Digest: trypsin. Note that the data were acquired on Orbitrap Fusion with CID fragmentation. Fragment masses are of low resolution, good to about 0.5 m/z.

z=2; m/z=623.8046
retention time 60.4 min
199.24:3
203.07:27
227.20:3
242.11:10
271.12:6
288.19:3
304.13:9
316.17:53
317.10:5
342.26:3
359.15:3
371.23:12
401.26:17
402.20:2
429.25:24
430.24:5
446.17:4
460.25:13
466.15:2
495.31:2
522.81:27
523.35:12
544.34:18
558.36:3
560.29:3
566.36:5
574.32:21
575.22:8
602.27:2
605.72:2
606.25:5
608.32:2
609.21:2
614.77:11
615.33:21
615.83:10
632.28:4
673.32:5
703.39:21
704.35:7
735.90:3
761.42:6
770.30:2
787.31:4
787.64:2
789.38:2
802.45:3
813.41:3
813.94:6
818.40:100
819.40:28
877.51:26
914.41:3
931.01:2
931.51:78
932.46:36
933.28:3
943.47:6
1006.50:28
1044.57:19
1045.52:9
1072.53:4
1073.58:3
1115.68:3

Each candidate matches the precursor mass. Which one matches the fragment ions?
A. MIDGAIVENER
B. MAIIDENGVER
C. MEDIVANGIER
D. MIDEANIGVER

B (MAIIDENGVER).

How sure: near certain, 99%
Identified fragments:
203.07	b(2)
288.19	a(3)
304.13	y(2)
316.17	b(3)
401.26	a(4)
429.25	b(4)
430.24	b(4) iso1
460.25	y(4)
522.81	y(9)^2
544.34	b(5)
558.36	y(10)^2
574.32	y(5)
575.22	y(5) iso1
614.77	p-18^2
673.32	b(6)
703.39	y(6)
704.35	y(6) iso1
770.30	b(7)-17
787.31	b(7)
818.40	y(7)
819.40	y(7) iso1
914.41	y(8)-17
931.51	y(8)
932.46	y(8) iso1
943.47	b(9)
1044.57	y(9)
1045.52	y(9) iso1
1072.53	b(10)
1073.58	b(10) iso1
1115.68	y(10)